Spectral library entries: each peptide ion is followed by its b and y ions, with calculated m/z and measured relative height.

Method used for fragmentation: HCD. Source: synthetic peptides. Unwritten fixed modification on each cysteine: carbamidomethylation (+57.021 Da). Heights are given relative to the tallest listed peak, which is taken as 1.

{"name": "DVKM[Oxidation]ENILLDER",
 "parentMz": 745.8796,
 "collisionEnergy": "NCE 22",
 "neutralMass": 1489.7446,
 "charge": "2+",
 "mass": [175.119,215.103,304.162,343.198,419.188,490.233,532.273,574.784,619.276,638.832,645.357,688.366,733.319,758.441,846.403,872.484,959.487,1001.526,1072.571,1148.562,1187.598,1276.657,1316.640],
 "rel_int": [0.09,0.02,0.65,0.12,0.19,0.06,0.15,0.03,0.08,0.87,0.23,1.00,0.04,0.06,0.08,0.11,0.06,0.12,0.06,0.24,0.22,0.02,0.03],
 "assignment": ["y1+","b2+","y2+","b3+","y3+","b4+","y4+","y9++","b5+","y10++","y5+","y11++","b6+","y6+","b7+","y7+","b8+","y8+","b9+","y9+","b10+","y10+","b11+"]}

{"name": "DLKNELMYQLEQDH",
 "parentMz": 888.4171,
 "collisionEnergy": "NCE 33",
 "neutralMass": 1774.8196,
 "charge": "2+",
 "mass": [156.077,229.118,271.104,399.162,471.256,528.205,600.299,641.289,713.383,769.348],
 "rel_int": [1.00,0.07,0.20,0.12,0.10,0.13,0.06,0.11,0.03,0.03],
 "assignment": ["y1+","b2+","y2+","y3+","b4+","y4+","b5+","y5+","b6+","y6+"]}

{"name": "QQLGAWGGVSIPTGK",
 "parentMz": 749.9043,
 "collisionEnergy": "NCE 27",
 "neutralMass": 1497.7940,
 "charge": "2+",
 "mass": [147.113,204.134,257.124,305.182,370.208,402.235,427.230,498.267,501.274,515.319,602.351,621.846,684.346,701.419,758.441,815.462,897.458,984.490,1001.541,1072.579,1097.574,1129.600,1242.684],
 "rel_int": [0.01,0.06,0.18,0.04,0.09,1.00,0.01,0.04,0.02,0.05,0.12,0.02,0.03,0.03,0.10,0.41,0.02,0.01,0.32,0.07,0.03,0.23,0.21],
 "assignment": ["y1+","y2+","b2+","y3+","b3+","y4+","b4+","b5+","y10++","y5+","y6+","y13++","b6+","y7+","y8+","y9+","b9+","b10+","y10+","y11+","b11+","y12+","y13+"]}

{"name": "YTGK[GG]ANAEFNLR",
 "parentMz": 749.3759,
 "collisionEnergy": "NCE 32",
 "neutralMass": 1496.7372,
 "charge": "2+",
 "mass": [175.119,265.118,288.203,402.246,549.314,564.278,588.810,617.320,635.315,667.844,678.357,749.394,820.395,863.437,934.474,1176.612,1233.633,1334.681],
 "rel_int": [0.09,0.07,0.04,0.08,0.19,0.06,0.08,0.10,0.05,0.05,0.21,0.47,0.01,0.57,1.00,0.06,0.25,0.03],
 "assignment": ["y1+","b2+","y2+","y3+","y4+","b4+","y9++","y10++","b5+","y11++","y5+","y6+","b7+","y7+","y8+","y9+","y10+","y11+"]}

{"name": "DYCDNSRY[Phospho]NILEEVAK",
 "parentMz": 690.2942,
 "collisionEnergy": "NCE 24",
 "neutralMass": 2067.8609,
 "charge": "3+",
 "mass": [147.113,218.150,279.098,317.218,439.128,446.261,554.155,575.304,577.684,634.706,657.826,688.388,691.248,701.342,747.790,758.364,801.472,815.877,895.893,915.515,1268.404],
 "rel_int": [0.02,0.03,0.12,0.02,0.08,0.03,0.01,0.13,0.02,0.17,0.04,0.37,0.15,0.10,0.03,0.14,0.06,0.46,1.00,0.02,0.04],
 "assignment": ["y1+","y2+","b2+","y3+","b3+","y4+","b4+","y5+","b8++","b9++","y10++","y6+","b10++","y11++","b11++","y12++","y7+","y13++","y14++","y8+","b9+"]}

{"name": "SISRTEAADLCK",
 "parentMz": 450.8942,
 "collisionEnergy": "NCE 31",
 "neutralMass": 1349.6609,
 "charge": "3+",
 "mass": [147.113,201.123,307.143,420.228,532.264,535.254,575.780,606.292,632.322,674.347,677.329,745.384,907.419],
 "rel_int": [0.14,0.09,0.15,0.11,0.01,0.08,1.00,0.06,0.06,0.04,0.04,0.03,0.01],
 "assignment": ["y1+","b2+","y2+","y3+","y9++","y4+","y10++","y5+","y11++","b6+","y6+","b7+","y8+"]}

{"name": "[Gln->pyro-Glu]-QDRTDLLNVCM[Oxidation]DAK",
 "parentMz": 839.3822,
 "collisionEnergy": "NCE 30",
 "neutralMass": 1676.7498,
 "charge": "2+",
 "mass": [147.113,218.150,333.177,383.167,413.209,470.230,480.212,484.215,519.764,599.242,640.243,712.326,726.353,739.311,825.410,853.354,939.453,966.438,1038.521,1079.522,1198.552,1345.588,1460.615,1531.652],
 "rel_int": [0.37,1.00,0.22,0.07,0.04,0.04,0.14,0.04,0.09,0.58,0.27,0.29,0.15,0.10,0.54,0.20,0.54,0.08,0.57,0.13,0.25,0.05,0.36,0.13],
 "assignment": ["y1+","y2+","y3+","b3+","b7++","b8++","y4+","b4+","b9++","b5+","y5+","b6+","y12++","y6+","b7+","y7+","b8+","y8+","b9+","y9+","b10+","b11+","b12+","b13+"]}

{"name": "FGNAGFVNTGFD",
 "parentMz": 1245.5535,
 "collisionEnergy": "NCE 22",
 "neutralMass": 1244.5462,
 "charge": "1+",
 "mass": [281.113,319.140,390.177,439.182,447.199,553.225,594.267,652.294,693.336,799.362,807.378,856.384,908.426,927.421,965.448,1041.464,1112.516],
 "rel_int": [0.05,0.07,0.12,0.14,0.10,0.29,0.34,0.71,1.00,0.21,0.53,0.48,0.88,0.26,0.34,0.22,0.84],
 "assignment": ["y2+","b3+","b4+","y4+","b5+","y5+","b6+","y6+","b7+","y7+","b8+","y8+","b9+","y9+","b10+","y10+","b11+"]}

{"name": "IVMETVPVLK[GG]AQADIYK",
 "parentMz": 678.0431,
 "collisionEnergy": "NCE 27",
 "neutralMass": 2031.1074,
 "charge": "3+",
 "mass": [147.113,213.160,310.176,344.200,423.260,473.243,525.783,538.287,574.291,582.325,609.324,673.359,680.385,729.919,737.383,770.412,780.443,808.420,844.965,910.485,960.019,1050.558,1163.642,1262.710,1359.763,1559.879],
 "rel_int": [0.04,0.49,0.07,0.02,0.03,0.02,0.07,0.03,0.03,0.09,0.06,0.04,1.00,0.13,0.09,0.02,0.09,0.24,0.11,0.35,0.06,0.19,0.10,0.03,0.63,0.01],
 "assignment": ["y1+","b2+","y2+","b3+","y3+","b4+","y8++","y4+","b5+","y9++","y5+","b6+","y11++","y12++","y6+","b7+","y13++","y7+","y14++","y15++","y16++","y8+","y9+","y10+","y11+","y13+"]}

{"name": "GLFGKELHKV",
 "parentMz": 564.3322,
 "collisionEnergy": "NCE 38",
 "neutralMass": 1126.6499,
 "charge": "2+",
 "mass": [118.086,171.113,246.181,252.152,318.181,375.203,377.235,383.240,405.745,441.745,479.279,496.324,503.298,505.793,535.821,625.367,632.340,745.424,753.462,810.483,882.483,957.552],
 "rel_int": [0.03,0.55,1.00,0.03,0.10,0.06,0.07,0.75,0.19,0.04,0.44,0.21,0.04,0.12,0.03,0.23,0.20,0.19,0.17,0.82,0.25,0.51],
 "assignment": ["y1+","b2+","y2+","b5++","b3+","b4+","y6++","y3+","y7++","b8++","y8++","y4+","b5+","b9++","y9++","y5+","b6+","b7+","y6+","y7+","b8+","y8+"]}

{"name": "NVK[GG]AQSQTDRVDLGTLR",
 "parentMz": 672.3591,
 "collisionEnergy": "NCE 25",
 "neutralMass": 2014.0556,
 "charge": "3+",
 "mass": [175.119,214.119,446.272,456.257,465.280,522.793,527.294,559.356,573.317,637.347,655.352,674.383,680.863,728.861,744.892,780.410,785.403,901.479,951.014],
 "rel_int": [0.02,0.16,0.01,0.24,0.02,0.02,0.04,0.07,0.02,0.04,0.05,0.02,0.16,0.04,0.29,1.00,0.07,0.95,0.03],
 "assignment": ["y1+","b2+","y4+","b3+","y8++","y9++","b4+","y5+","y10++","y11++","b5+","y6+","y12++","b12++","y13++","y14++","b13++","y15++","y16++"]}

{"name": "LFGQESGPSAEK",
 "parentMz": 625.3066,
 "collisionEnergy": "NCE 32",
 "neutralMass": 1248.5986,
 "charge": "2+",
 "mass": [147.113,261.160,276.155,318.181,338.169,347.193,434.225,446.240,466.720,495.230,531.277,568.765,575.282,588.299,675.331,804.373,932.432,989.453,1136.522],
 "rel_int": [0.07,0.43,0.08,0.09,0.02,0.08,0.03,0.03,0.02,0.01,0.21,0.08,0.02,0.32,0.53,0.41,0.07,1.00,0.13],
 "assignment": ["y1+","b2+","y2+","b3+","y7++","y3+","y4+","b4+","y9++","y10++","y5+","y11++","b5+","y6+","y7+","y8+","y9+","y10+","y11+"]}

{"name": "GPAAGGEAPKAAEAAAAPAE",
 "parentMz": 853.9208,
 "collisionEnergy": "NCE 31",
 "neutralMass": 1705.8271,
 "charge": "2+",
 "mass": [148.060,155.081,219.098,226.119,297.156,316.150,354.177,387.187,540.241,554.275,589.794,611.278,625.312,660.831,696.349,836.426,907.463,978.500,1096.563,1107.543,1178.580,1249.617,1320.654,1391.691],
 "rel_int": [0.01,0.02,0.11,0.05,0.05,1.00,0.02,0.14,0.03,0.02,0.05,0.07,0.09,0.08,0.03,0.01,0.03,0.03,0.02,0.02,0.03,0.05,0.08,0.27],
 "assignment": ["y1+","b2+","y2+","b3+","b4+","y3+","b5+","y4+","b7+","b13++","b14++","b8+","b15++","b16++","b17++","b10+","b11+","b12+","y12+","b13+","b14+","b15+","b16+","b17+"]}

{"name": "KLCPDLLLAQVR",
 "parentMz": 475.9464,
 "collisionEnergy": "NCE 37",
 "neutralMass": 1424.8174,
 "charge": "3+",
 "mass": [175.119,242.186,274.187,293.687,307.652,402.246,473.283,586.367,614.297,699.451,727.381,840.465],
 "rel_int": [0.29,0.03,0.10,0.01,0.01,0.21,0.97,1.00,0.34,0.09,0.34,0.13],
 "assignment": ["y1+","b2+","y2+","y5++","b5++","y3+","y4+","y5+","b5+","y6+","b6+","b7+"]}